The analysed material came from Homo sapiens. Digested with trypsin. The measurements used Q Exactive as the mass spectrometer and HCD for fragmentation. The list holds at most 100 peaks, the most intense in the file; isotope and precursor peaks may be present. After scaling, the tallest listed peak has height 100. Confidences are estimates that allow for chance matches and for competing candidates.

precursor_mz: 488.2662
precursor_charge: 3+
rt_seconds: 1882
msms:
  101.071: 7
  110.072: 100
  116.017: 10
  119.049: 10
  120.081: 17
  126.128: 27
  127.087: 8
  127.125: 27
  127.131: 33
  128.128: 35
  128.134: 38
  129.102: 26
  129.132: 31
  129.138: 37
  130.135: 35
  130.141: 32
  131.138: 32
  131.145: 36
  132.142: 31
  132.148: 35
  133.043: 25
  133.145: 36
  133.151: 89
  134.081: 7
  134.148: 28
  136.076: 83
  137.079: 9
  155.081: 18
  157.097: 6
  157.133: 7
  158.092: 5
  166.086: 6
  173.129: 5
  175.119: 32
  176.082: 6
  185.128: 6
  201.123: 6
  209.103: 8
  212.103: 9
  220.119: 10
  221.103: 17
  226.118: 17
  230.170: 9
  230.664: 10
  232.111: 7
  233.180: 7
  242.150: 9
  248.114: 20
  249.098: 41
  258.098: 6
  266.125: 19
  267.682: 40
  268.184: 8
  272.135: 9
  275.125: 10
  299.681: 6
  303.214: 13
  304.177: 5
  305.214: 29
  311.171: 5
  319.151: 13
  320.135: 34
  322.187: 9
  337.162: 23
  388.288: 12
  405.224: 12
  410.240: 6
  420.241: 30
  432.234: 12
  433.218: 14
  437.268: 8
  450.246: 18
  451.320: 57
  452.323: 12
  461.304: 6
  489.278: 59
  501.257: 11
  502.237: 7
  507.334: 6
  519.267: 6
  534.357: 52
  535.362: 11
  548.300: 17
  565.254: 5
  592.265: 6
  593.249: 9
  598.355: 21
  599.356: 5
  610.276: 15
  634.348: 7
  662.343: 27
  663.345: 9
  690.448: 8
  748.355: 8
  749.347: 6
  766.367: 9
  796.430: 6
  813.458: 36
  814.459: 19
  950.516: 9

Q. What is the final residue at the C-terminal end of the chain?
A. K = lysine.

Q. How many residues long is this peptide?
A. 10 residues in total.

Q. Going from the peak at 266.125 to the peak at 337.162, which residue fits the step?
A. The two peaks differ by 71.037; this matches alanine (A), residue mass 71.037.

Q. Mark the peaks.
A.
- y1 +K(+304.21), 451.320
- y2 +M(+15.99), 598.355
- y2^2+, 299.681
- b2 +QH, 266.125
- b3 +A, 337.162
- b4 +L, 450.246
- b5 +C(+57.02), 610.276
- b7 +VG, 766.367
- b8^2+ +V, 433.218
- y2-CH4SO, 534.357
- y2-CH4SO^2+, 267.682
- y4-CH4SO, 690.448
- b2-H2O, 248.114
- b2-NH3, 249.098
- b3-H2O, 319.151
- b3-NH3, 320.135
- b4-H2O, 432.234
- b5-H2O, 592.265
- b5-NH3, 593.249
- b7-H2O, 748.355
- a1, 101.071
- internal-HAL, 322.187
- H immonium, 110.072
- C(cam) immonium, 133.043
- cleaved tag, 305.214
- reporter ion, 126.128
- reporter ion, 127.125
- reporter ion, 127.131
- reporter ion, 128.128
- reporter ion, 128.134
- reporter ion, 129.132
- reporter ion, 129.138
- reporter ion, 130.135
- reporter ion, 130.141
- reporter ion, 131.138
- reporter ion, 131.145
- reporter ion, 132.142
- reporter ion, 132.148
- reporter ion, 133.145
- reporter ion, 133.151
- reporter ion, 134.148
- y2-CH4SO^2+ isotope, 268.184
- y1 isotope, 452.323
- y2-CH4SO isotope, 535.362
- y2 isotope, 599.356

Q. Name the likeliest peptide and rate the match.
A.
* QHALC(+57.02)VGVM(+15.99)K(+304.21) - near certain